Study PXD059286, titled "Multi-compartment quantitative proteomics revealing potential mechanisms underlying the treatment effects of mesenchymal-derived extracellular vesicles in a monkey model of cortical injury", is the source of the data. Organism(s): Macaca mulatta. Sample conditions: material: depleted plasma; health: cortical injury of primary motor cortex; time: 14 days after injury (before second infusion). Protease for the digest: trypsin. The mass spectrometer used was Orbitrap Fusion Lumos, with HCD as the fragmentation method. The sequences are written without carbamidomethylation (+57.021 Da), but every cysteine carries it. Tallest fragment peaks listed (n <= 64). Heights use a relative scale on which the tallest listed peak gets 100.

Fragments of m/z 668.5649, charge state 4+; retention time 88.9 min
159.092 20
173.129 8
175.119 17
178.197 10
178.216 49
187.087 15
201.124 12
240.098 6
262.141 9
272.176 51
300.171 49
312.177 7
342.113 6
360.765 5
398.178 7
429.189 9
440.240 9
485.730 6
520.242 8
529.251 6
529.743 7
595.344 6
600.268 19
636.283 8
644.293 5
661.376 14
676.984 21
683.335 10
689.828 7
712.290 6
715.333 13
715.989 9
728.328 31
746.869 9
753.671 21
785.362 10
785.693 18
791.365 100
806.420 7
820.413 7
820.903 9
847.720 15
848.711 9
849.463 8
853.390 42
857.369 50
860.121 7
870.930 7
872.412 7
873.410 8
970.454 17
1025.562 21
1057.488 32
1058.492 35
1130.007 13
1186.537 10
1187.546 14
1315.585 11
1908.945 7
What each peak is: 175.119 is y1 | 312.177 is y2 | 440.240 is y3 | 600.268 is y4 | 728.328 is y5 | 857.369 is y6 | 429.189 is y6++ | 970.454 is y7 | 485.730 is y7++ | 1057.488 is y8 | 529.251 is y8++ | 676.984 is y16+++ | 715.333 is y17+++ | 1130.007 is y18++ | 753.671 is y18+++ | 1186.537 is y19++ | 791.365 is y19+++ | 853.390 is y20+++ | 300.171 is b2 | 520.242 is y8-H2O++ | 272.176 is a2 | 173.129 is internal SL-CO | 201.124 is internal SL | 159.092 is Imm-W | 1058.492 is y8 13C
What it could be:
#1 IWLDDVRCLGEEQSLEQCQHR	99%
PTMs: only the fixed ones; Molecular formula: C111H175N35O38S2; Monoisotopic mass: 2670.2279 Da; Precursor mass error: +1.0 ppm; Share of listed intensity explained: 63%; Bonds covered: 13 of 20; Precursor neutral mass: 2670.230 Da